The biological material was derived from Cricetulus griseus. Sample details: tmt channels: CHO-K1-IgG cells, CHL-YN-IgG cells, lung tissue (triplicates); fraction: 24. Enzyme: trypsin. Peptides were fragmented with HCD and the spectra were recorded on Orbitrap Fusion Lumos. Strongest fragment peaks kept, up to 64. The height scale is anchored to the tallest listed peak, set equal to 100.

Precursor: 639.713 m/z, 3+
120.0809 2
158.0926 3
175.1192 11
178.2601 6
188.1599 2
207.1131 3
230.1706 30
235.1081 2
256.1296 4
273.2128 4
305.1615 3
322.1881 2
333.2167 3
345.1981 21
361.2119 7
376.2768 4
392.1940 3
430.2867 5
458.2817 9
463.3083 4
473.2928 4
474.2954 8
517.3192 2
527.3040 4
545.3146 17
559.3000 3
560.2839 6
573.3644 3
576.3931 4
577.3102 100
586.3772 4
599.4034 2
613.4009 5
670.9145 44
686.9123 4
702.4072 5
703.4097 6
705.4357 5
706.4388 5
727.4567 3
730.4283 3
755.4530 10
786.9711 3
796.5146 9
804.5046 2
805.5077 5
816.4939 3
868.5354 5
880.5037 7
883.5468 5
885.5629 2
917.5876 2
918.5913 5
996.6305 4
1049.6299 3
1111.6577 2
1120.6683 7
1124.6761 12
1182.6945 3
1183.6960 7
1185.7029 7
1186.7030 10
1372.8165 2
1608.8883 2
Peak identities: y1 +R = 175.1192, y2 +F = 322.1881, y5 +PAS = 577.3102, y10 = 1372.8165, y10^2+ = 686.9123, y11^2+ +S = 730.4283, y12^2+ +I = 786.9711, b1 +[TMT6plex]-D = 345.1981, b2 +I = 458.2817, b3 +S = 545.3146, b5 +PL = 755.4530, b6 +L = 868.5354, b7^2+ +K[TMT6plex] = 613.4009, b8^2+ +D = 670.9145, y1-NH3 = 158.0926, y2-NH3 = 305.1615, y3-NH3 = 392.1940, y5-H2O = 559.3000, y5-NH3 = 560.2839, b3-H2O = 527.3040, a2 = 430.2867, a3 = 517.3192, a5 = 727.4567, internal SF-CO = 207.1131, internal SF = 235.1081, internal PAS = 256.1296, internal K[TMT6plex]D = 473.2928, internal LK[TMT6plex]D = 586.3772, internal PLLK[TMT6plex]D = 796.5146, imm F = 120.0809, whole tag = 230.1706
Putative IDs:
1) [TMT6plex]-DISPLLK[TMT6plex]DPASFR [99%]
Modified residues: a TMT 6/10/11-plex tag on the N-terminus and a TMT 6/10/11-plex tag on K7
Chemical formula: C82[13C]8H147N19[15N]2O24
Calculated monoisotopic mass: 1916.1137 Da
Explained intensity: 67%
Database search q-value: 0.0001